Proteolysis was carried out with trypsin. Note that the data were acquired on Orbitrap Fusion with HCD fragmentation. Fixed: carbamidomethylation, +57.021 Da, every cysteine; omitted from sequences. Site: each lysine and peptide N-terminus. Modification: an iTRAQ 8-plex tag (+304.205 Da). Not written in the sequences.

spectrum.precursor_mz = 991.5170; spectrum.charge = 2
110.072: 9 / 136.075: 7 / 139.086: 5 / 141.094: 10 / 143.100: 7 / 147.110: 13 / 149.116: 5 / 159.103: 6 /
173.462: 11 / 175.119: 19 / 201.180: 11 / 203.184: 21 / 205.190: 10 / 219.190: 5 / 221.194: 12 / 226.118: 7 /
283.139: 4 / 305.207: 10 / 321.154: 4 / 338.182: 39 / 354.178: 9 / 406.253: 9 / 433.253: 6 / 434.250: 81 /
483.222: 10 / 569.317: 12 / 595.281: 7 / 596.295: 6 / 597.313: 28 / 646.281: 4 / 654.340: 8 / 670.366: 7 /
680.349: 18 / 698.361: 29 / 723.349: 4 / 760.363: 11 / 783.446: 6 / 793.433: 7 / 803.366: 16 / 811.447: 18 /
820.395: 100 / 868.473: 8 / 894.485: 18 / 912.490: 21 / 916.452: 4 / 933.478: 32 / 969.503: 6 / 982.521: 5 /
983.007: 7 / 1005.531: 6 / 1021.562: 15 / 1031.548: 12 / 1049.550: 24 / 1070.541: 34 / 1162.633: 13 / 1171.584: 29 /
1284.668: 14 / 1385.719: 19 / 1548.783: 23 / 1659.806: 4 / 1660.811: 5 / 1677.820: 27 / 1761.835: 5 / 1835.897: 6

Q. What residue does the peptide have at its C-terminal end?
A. Arginine (R)

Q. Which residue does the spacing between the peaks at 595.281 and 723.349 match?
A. Subtraction gives 128.068, which matches the residue mass of glutamine (Q) (128.059).

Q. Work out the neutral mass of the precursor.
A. First m/z − 1.00728, then × 2: 1981.019 Da.

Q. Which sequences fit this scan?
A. {"EYTLTHLPQGAEYR": 0.99}

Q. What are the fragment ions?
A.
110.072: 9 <Imm-H> / 136.075: 7 <Imm-Y> / 139.086: 5 <none> / 141.094: 10 <none> / 143.100: 7 <none> / 147.110: 13 <none> / 149.116: 5 <none> / 159.103: 6 <none> /
173.462: 11 <none> / 175.119: 19 <y1> / 201.180: 11 <none> / 203.184: 21 <none> / 205.190: 10 <none> / 219.190: 5 <none> / 221.194: 12 <none> / 226.118: 7 <internal PQ> /
283.139: 4 <internal PQG> / 305.207: 10 <none> / 321.154: 4 <y2-NH3> / 338.182: 39 <y2> / 354.178: 9 <internal PQGA> / 406.253: 9 <a1> / 433.253: 6 <none> / 434.250: 81 <b1> /
483.222: 10 <internal PQGAE> / 569.317: 12 <a2> / 595.281: 7 <y5> / 596.295: 6 <none> / 597.313: 28 <b2> / 646.281: 4 <internal PQGAEY> / 654.340: 8 <none> / 670.366: 7 <a3> /
680.349: 18 <b3-H2O> / 698.361: 29 <b3> / 723.349: 4 <y6> / 760.363: 11 <none> / 783.446: 6 <none> / 793.433: 7 <b4-H2O> / 803.366: 16 <y7-NH3> / 811.447: 18 <b4> /
820.395: 100 <y7> / 868.473: 8 <none> / 894.485: 18 <b5-H2O> / 912.490: 21 <b5> / 916.452: 4 <y8-NH3> / 933.478: 32 <y8> / 969.503: 6 <none> / 982.521: 5 <precursor-H2O 2+> /
983.007: 7 <precursor-NH3 2+> / 1005.531: 6 <none> / 1021.562: 15 <a6> / 1031.548: 12 <b6-H2O> / 1049.550: 24 <b6> / 1070.541: 34 <y9> / 1162.633: 13 <b7> / 1171.584: 29 <y10> /
1284.668: 14 <y11> / 1385.719: 19 <y12> / 1548.783: 23 <y13> / 1659.806: 4 <none> / 1660.811: 5 <none> / 1677.820: 27 <none> / 1761.835: 5 <none> / 1835.897: 6 <none>

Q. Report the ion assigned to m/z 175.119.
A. Ion: y1. m/z: 175.119. Corresponds to the last residue (R), charge 1+.

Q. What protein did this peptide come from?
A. Titin (A0A480SN35), residues 24866 to 24879 (other genes whose proteins hold it: 18).

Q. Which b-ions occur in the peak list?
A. b1, b2, b3, b4, b5, b6 and b7.

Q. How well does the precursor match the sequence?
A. Error -0.9 ppm vs. calculated m/z 991.5179.